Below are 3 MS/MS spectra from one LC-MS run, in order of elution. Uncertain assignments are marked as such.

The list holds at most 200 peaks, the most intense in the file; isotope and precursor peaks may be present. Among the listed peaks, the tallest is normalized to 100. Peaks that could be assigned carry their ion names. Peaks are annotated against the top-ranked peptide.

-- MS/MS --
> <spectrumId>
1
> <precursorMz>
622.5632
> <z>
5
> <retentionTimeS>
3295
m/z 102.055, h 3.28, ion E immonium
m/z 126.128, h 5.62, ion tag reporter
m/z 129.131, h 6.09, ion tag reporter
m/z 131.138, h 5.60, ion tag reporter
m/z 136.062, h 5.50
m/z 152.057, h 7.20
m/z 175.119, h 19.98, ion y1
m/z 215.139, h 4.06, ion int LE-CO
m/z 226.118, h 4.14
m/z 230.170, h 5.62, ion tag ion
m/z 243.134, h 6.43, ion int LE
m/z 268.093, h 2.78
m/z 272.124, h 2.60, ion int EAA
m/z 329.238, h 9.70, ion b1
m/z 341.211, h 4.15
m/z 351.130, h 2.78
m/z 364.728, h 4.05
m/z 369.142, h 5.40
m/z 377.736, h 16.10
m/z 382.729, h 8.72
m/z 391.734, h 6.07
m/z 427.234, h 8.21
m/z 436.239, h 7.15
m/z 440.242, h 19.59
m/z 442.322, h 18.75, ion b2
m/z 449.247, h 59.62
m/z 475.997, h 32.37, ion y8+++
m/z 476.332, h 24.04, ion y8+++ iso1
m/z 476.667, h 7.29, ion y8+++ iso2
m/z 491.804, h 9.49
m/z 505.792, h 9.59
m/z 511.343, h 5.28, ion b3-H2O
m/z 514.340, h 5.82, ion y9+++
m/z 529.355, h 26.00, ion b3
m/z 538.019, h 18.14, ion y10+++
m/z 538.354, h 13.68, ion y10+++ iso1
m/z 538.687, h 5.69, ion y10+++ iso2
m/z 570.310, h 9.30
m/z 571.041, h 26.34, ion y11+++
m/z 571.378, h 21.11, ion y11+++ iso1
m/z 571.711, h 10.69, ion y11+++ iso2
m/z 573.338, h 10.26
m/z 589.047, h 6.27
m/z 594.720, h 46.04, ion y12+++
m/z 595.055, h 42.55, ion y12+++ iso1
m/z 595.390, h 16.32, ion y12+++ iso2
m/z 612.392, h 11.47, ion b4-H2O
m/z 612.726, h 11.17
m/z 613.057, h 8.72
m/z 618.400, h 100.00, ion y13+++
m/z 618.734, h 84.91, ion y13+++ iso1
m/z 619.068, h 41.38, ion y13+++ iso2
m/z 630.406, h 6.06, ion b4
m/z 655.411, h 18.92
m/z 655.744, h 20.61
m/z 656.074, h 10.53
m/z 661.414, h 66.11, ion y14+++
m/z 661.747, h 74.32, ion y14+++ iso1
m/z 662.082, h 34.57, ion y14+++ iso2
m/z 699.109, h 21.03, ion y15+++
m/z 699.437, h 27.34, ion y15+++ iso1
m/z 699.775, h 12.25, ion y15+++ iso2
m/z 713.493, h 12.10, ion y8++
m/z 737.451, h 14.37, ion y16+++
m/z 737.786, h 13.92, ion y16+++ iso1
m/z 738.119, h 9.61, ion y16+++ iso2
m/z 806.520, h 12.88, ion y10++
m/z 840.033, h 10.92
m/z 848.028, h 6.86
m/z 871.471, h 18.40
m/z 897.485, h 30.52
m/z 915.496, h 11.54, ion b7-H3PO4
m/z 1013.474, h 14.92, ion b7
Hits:
  (tmt)-VLSTS(ph)TDLEAAVADALK(tmt)K(tmt)PVRR selected as M+1 (prob. 60%)
  (tmt)-VLSTST(ph)DLEAAVADALK(tmt)K(tmt)PVRR selected as M+1 (prob. 35%)

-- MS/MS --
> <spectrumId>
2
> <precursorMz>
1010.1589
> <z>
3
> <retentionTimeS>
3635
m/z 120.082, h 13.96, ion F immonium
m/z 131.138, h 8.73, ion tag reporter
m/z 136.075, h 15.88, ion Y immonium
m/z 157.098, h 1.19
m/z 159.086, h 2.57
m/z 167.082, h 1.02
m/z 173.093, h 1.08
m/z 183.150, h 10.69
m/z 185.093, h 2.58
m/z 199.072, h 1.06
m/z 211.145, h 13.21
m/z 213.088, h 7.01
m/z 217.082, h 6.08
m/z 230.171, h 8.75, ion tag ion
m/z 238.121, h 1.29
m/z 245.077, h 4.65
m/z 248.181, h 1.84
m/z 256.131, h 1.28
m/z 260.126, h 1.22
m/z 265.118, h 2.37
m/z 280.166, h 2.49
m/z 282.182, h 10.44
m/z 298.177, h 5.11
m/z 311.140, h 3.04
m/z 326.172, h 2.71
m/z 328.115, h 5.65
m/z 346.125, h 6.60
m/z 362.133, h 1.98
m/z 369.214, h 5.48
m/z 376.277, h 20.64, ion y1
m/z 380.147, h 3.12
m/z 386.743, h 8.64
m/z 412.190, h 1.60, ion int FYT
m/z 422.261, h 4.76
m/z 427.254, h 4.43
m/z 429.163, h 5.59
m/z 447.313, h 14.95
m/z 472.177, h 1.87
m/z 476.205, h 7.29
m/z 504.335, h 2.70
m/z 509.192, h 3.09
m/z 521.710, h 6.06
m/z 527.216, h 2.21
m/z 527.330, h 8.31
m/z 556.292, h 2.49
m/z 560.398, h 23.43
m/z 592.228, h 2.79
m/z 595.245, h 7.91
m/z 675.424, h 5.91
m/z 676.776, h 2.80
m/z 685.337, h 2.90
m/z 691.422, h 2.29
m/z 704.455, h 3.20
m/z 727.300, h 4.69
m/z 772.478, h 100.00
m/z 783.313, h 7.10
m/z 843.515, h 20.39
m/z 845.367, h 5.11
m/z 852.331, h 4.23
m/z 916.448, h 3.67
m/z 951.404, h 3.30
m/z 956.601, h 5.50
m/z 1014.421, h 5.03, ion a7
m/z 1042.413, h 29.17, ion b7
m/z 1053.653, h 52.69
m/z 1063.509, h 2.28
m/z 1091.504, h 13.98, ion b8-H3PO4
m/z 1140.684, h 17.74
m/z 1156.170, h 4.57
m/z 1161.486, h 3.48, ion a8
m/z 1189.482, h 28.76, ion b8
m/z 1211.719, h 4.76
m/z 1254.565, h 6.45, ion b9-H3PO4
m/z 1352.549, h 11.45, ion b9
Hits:
  (tmt)-EMNDAAT(ph)FYTNRVLK(tmt)DY(ph)K(tmt) selected as M+2 (prob. 25%)
  (tmt)-EMNDAAT(ph)FYTN(deam)RVLK(tmt)DY(ph)K(tmt) selected as M+1 (prob. 10%)
  another sequence or form (prob. 65%)

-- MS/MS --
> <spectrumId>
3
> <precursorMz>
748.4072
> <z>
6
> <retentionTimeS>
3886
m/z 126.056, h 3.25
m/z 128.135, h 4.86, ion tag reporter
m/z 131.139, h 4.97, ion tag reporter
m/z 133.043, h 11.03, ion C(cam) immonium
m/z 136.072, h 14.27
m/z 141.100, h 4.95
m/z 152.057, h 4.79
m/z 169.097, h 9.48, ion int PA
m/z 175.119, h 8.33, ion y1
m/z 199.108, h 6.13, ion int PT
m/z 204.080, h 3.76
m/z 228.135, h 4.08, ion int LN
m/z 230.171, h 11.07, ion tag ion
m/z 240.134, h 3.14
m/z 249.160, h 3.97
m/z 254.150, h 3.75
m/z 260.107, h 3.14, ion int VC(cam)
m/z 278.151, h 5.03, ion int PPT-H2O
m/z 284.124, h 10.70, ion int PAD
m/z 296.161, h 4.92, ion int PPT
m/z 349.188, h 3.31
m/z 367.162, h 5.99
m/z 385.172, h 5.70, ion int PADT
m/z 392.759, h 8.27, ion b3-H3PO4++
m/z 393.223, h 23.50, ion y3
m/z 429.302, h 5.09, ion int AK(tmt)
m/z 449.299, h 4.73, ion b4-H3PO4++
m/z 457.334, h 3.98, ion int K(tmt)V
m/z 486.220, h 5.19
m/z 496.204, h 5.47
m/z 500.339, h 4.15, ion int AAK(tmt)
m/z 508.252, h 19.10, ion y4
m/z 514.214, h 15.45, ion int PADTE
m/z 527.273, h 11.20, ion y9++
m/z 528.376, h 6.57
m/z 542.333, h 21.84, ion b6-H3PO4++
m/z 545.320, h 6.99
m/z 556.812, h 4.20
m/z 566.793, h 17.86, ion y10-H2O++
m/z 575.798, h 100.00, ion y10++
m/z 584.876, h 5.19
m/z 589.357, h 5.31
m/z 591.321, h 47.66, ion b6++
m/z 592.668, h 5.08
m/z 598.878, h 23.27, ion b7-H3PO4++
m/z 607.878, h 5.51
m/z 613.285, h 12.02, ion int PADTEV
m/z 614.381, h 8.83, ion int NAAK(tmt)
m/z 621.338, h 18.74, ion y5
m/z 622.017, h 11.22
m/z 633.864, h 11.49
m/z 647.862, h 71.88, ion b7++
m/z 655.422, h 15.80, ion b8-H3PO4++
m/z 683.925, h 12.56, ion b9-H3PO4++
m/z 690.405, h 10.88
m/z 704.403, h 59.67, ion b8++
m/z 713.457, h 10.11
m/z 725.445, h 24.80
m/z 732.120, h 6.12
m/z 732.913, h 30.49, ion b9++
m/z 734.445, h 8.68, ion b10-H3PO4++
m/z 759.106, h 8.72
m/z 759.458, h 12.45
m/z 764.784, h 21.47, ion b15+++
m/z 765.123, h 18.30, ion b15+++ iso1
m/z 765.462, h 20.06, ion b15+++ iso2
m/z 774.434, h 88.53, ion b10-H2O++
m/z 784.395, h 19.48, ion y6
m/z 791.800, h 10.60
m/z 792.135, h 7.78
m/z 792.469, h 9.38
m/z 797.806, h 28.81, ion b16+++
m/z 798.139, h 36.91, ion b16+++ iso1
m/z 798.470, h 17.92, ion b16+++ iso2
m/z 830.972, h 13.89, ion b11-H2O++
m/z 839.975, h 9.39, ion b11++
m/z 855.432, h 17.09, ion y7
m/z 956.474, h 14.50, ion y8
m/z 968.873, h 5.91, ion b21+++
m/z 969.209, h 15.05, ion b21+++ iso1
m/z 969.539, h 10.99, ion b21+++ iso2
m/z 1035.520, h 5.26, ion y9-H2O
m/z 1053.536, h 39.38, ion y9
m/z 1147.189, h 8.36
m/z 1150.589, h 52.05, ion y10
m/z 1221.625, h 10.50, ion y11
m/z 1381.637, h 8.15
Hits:
  (tmt)-K(tmt)QS(ph)LGELIGTLNAAK(tmt)VPADTEVVC(cam)APPTAYIDFAR selected as M+2 (prob. 90%)
  (tmt)-K(tmt)QS(ph)LGELIGTLN(deam)AAK(tmt)VPADTEVVC(cam)APPTAYIDFAR selected as M+1 (prob. 5%)
Bonds covered: 18 of 34; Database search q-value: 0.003

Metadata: Organism: Homo sapiens. H1155 cells treated 3 h with 1 µM drug or DMSO; TMT 6-plex labelling, basic pH reversed-phase fractionation into 12 fractions, IMAC phosphopeptide enrichment; nano C18 LC, 120 min gradient, Q Exactive Plus data-dependent MS/MS. Experimental condition: strain: NCI-H1155; material: cells; health: lung cancer cell line; dose: 1 µM; time: 3 h; extract: IMAC phosphopeptide enrichment; tmt channels: DMSO vehicle, foretinib, cabozantinib (duplicates each). The protease used was trypsin.